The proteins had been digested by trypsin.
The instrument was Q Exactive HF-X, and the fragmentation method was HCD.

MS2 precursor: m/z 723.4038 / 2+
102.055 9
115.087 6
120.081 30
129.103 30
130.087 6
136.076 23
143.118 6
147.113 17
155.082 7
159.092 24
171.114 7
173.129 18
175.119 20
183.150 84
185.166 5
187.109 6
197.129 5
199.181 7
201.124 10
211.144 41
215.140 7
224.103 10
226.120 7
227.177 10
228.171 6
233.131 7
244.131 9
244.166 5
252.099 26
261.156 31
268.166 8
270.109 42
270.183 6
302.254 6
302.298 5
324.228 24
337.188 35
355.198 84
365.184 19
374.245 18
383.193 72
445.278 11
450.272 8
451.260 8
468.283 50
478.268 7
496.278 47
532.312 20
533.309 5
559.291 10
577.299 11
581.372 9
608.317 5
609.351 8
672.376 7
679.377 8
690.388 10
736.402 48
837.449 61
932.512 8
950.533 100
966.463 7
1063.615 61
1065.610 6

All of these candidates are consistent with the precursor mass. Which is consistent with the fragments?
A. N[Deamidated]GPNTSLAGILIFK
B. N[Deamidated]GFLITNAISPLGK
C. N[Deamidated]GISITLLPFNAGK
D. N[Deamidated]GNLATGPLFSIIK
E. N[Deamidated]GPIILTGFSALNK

Answer: E (N[Deamidated]GPIILTGFSALNK).

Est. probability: 99%
Assignments:
m/z 120.08: immonium F
m/z 129.10: y1-H2O
m/z 130.09: y1-NH3
m/z 147.11: y1
m/z 155.08: int(GP)
m/z 183.15: int(PI-CO)
m/z 197.13: int(LT-H2O)
m/z 199.18: int(II-CO)
m/z 211.14: int(PI)
m/z 215.14: int(LT)
m/z 227.18: int(II)
m/z 244.13: y2-NH3
m/z 252.10: b3-H2O
m/z 261.16: y2
m/z 268.17: int(GPI)
m/z 270.11: b3
m/z 324.23: int(PII)
m/z 355.20: a4
m/z 365.18: b4-H2O
m/z 374.25: y3
m/z 383.19: b4
m/z 445.28: y4
m/z 468.28: a5
m/z 478.27: b5-H2O
m/z 496.28: b5
m/z 532.31: y5
m/z 679.38: y6
m/z 736.40: y7
m/z 837.45: y8
m/z 950.53: y9
m/z 1063.62: y10